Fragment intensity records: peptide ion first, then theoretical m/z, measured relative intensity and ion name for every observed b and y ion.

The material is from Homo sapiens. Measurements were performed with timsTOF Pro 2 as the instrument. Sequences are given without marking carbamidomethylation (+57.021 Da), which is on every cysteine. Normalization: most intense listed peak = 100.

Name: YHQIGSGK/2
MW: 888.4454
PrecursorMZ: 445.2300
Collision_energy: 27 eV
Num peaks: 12
204.134 11 y2
291.166 25 y3
301.130 83 b2
348.188 65 y4
429.188 41 b3
461.272 49 y5
542.272 15 b4
589.330 100 y6
599.294 8 b5
686.326 16 b6
726.389 28 y7
743.347 6 b7

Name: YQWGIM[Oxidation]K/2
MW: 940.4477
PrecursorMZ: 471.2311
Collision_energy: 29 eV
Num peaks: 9
292.129 90 b2
294.148 52 y2
407.232 100 y3
464.254 93 y4
478.208 26 b3
535.230 28 b4
650.333 73 y5
778.392 24 y6
795.349 15 b6

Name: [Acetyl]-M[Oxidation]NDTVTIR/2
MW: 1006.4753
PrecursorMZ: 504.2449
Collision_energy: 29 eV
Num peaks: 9
288.203 16 y2
304.096 11 b2
389.251 44 y3
419.123 15 b3
488.319 59 y4
520.171 4 b4
589.367 83 y5
704.394 29 y6
818.437 100 y7

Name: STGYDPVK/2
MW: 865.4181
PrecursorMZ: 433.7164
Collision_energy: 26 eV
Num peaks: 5
343.234 100 y3
458.261 43 y4
621.324 41 y5
678.346 92 y6
779.393 44 y7

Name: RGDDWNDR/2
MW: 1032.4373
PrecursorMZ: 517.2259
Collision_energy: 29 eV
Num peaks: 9
329.157 42 b3
444.184 100 b4
590.268 42 y4
630.263 57 b5
705.295 37 y5
744.306 46 b6
820.322 9 y6
859.333 40 b7
877.344 65 y7

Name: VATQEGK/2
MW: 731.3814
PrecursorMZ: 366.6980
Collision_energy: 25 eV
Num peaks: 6
204.134 43 y2
333.177 97 y3
461.235 41 y4
529.262 41 b5
562.283 72 y5
633.320 100 y6

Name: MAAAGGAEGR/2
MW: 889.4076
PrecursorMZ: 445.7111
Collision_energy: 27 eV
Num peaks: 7
274.122 3 b3
402.181 2 b5
432.220 5 y4
459.202 2 b6
489.242 66 y5
530.239 10 b7
617.300 100 y7

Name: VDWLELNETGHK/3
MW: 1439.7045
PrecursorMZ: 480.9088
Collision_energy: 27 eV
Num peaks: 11
284.172 70 y2
401.182 40 b3
442.241 85 y4
464.230 70 y8 2+
520.772 97 y9 2+
571.283 42 y5
643.309 100 b5
685.326 43 y6
798.410 77 y7
927.453 58 y8
1040.537 77 y9

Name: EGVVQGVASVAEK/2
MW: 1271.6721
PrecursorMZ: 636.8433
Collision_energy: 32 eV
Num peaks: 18
276.155 21 y2
286.140 4 b3
347.193 23 y3
385.208 50 b4
446.261 31 y4
513.267 48 b5
533.293 39 y5
570.288 10 b6
604.330 69 y6
669.357 25 b7
703.398 40 y7
740.394 18 b8
760.420 100 y8
827.426 4 b9
888.479 57 y9
987.547 35 y10
997.531 4 b11
1086.615 18 y11

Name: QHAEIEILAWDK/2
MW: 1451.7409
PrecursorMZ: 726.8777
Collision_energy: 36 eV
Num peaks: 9
266.125 93 b2
448.219 59 y3
466.204 100 b4
519.256 69 y4
632.340 59 y5
708.331 37 b6
821.415 61 b7
874.467 44 y7
987.551 17 y8